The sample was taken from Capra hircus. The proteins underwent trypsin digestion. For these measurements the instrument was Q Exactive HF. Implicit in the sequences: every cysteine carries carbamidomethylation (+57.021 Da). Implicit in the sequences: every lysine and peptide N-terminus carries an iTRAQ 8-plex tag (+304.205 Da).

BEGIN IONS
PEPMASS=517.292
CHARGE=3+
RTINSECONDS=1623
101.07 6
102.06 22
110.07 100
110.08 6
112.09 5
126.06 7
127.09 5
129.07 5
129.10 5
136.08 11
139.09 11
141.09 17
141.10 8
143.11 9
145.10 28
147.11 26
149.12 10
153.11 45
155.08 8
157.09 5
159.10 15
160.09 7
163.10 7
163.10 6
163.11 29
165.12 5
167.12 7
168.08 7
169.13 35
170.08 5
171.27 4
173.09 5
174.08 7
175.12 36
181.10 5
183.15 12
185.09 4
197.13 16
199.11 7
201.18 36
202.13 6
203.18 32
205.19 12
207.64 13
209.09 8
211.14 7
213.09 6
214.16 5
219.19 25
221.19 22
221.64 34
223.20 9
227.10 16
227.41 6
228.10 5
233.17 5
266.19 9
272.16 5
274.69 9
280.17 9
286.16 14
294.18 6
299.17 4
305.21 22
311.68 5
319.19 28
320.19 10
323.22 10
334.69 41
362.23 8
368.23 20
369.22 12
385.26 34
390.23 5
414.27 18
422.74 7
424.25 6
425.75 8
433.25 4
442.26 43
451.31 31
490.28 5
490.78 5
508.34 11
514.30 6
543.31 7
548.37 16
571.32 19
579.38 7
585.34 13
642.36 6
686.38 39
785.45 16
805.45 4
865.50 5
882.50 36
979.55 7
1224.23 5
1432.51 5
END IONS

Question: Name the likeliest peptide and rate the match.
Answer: HEPPVTAEPIR
Reliability: almost certain, 99%
Runners-up: n/a

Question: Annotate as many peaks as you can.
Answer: 102.06 -> immonium E, 110.07 -> immonium H, 112.09 -> immonium R-NH3, 175.12 -> y1, 221.64 -> b1^2, 272.16 -> int(VTA), 286.16 -> b2^2, 294.18 -> int(PPV), 305.21 -> cleaved tag, 334.69 -> b3^2, 368.23 -> y3-NH3, 385.26 -> y3, 414.27 -> a1, 442.26 -> b1, 490.28 -> y9^2, 490.78 -> y9^2 13C, 514.30 -> y4, 543.31 -> a2, 571.32 -> b2, 585.34 -> y5, 686.38 -> y6, 785.45 -> y7, 882.50 -> y8, 979.55 -> y9

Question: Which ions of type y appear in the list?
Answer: y1, y3, y4, y5, y6, y7, y8 and y9.